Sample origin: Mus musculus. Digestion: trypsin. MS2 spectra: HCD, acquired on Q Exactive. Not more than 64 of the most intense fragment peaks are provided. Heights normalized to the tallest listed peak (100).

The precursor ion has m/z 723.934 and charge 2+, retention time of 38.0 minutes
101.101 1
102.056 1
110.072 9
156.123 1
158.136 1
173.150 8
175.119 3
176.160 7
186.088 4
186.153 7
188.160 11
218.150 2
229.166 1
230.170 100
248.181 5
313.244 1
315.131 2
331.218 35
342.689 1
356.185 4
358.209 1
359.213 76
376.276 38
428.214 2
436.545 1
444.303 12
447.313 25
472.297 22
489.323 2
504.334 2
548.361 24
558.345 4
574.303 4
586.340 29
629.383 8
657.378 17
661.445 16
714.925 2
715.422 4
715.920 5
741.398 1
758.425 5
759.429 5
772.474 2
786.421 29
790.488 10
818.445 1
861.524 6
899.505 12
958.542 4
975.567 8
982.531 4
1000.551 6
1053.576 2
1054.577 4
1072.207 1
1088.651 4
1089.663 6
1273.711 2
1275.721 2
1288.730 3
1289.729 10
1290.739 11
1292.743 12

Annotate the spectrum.
m/z 376.276: y1
m/z 447.313: y2
m/z 548.361: y3
m/z 661.445: y4
m/z 790.488: y5
m/z 861.524: y6
m/z 975.567: y7
m/z 1088.651: y8
m/z 359.213: b1
m/z 472.297: b2
m/z 586.340: b3
m/z 657.378: b4
m/z 786.421: b5
m/z 899.505: b6
m/z 1000.551: b7
m/z 772.474: y5-H2O
m/z 958.542: y7-NH3
m/z 1053.576: b8-H2O
m/z 331.218: a1
m/z 444.303: a2
m/z 558.345: a3
m/z 629.383: a4
m/z 758.425: a5
m/z 714.925: precursor-H2O^2
m/z 715.422: precursor-NH3^2
m/z 186.088: NA internal
m/z 315.131: NAE internal
m/z 428.214: INAE internal
m/z 102.056: immonium E
m/z 230.170: intact tag
m/z 715.920: precursor-NH3^2 M+1

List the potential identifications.
(+229.16)-EINAELTAK(+229.16)
How sure: confident